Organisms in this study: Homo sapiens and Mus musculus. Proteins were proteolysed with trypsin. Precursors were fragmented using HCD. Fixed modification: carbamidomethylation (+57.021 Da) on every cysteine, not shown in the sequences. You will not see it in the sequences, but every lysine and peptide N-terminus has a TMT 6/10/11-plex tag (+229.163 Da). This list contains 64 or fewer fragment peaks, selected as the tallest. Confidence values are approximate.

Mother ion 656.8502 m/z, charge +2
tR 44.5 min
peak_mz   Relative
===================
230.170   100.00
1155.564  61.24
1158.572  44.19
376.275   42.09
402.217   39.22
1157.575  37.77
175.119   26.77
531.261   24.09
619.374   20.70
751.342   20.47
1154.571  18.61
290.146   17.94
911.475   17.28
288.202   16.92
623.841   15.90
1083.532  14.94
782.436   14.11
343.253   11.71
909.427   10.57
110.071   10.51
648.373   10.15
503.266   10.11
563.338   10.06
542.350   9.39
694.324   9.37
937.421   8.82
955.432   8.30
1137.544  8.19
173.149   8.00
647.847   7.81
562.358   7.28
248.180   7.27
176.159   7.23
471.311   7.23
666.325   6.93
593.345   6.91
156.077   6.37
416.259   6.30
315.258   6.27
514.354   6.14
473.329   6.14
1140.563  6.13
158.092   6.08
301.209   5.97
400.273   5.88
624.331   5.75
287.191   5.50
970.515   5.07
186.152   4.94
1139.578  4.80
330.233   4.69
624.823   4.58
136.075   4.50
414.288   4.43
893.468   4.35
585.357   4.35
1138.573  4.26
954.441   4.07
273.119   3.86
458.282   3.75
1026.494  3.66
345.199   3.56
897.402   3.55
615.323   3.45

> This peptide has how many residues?
7 residues long.

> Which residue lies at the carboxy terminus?
Lysine, written K.

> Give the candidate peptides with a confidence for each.
#1 GDEYGWK - secure

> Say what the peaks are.
imm(Y): 136.075
whole tag: 230.170
b1: 287.191
y1: 376.275
b2: 402.217
a3: 503.266
b3: 531.261
y2: 562.358
y3: 619.374
precursor-H2O++: 647.847
a4: 666.325
b4: 694.324
b5: 751.342
y4: 782.436
y5-H2O: 893.468
a6: 909.427
y5: 911.475
b6: 937.421
y6: 1026.494

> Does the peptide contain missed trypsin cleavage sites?
No, none.

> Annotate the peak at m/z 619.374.
The ion y3 accounts for m/z 619.374: the last 3 residues (GWK), charge 1+.

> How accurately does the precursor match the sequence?
From the calculated m/z, 656.8505, an error of -0.5 ppm follows.